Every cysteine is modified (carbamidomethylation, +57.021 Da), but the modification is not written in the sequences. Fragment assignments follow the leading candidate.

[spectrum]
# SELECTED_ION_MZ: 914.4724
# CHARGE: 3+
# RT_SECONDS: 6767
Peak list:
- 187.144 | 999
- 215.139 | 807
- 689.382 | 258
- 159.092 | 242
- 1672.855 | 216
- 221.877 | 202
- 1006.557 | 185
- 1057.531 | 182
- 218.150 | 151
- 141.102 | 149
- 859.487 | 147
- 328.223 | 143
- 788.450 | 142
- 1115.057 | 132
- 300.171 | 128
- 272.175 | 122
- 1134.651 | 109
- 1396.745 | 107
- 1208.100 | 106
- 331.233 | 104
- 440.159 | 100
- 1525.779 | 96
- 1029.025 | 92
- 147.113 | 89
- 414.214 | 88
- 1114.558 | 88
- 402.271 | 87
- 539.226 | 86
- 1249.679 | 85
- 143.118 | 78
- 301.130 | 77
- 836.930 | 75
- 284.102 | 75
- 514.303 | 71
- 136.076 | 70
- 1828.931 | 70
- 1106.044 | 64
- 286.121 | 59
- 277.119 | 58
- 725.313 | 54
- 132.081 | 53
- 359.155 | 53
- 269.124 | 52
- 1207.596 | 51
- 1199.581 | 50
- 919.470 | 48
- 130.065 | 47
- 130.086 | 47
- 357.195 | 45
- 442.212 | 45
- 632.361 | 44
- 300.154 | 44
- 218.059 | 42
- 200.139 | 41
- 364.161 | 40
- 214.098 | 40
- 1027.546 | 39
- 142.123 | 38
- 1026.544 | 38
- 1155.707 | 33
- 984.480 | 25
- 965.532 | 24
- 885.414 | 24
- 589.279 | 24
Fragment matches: 147.11 y1 +K | 218.15 y2 +A | 331.23 y3 +I | 402.27 y4 +A | 632.36 y6 +TE | 689.38 y7 +G | 788.45 y8 +V | 859.49 y9 +A | 1006.56 y10 +F | 1134.65 y11 +K | 1249.68 y12 +D | 1396.75 y13 +F | 1525.78 y14 +E | 1672.86 y15 +F | 836.93 y15^2+ | 1828.93 y17 +GV | 1029.03 y19^2+ +PM | 1057.53 y20^2+ +G | 1114.56 y21^2+ +N | 1207.60 y22^2+ +W | 215.14 b2 +TI | 328.22 b3 +I | 514.30 b4 +W | 1106.04 b20^2+ | 130.09 y1-NH3 | 200.14 y2-H2O | 1199.58 b11-NH3 | 187.14 a2 | 269.12 internal NGP | 272.18 internal IW-CO | 277.12 internal FE | 286.12 internal GPM | 300.17 internal IW | 301.13 internal WN | 359.16 internal GTEA | 414.21 internal IWN | 159.09 imm W | 1115.06 y21^2+ 13C | 1208.10 y22^2+ 13C
Likeliest peptide: TIIWNGPMGVFEFDKFAVGTEAIAK
How sure: very strong
PTMs: none; Monoisotopic mass: 2740.3935 Da; Explained intensity: 80%; Bond coverage: 21 of 24; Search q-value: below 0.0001; Neutral mass: 2740.395 Da

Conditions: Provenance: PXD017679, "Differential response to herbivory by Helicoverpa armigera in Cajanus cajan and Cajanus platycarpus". organism=Cajanus cajan. The sample: material: leaf. Cleaved with trypsin. Measured on Q Exactive HF.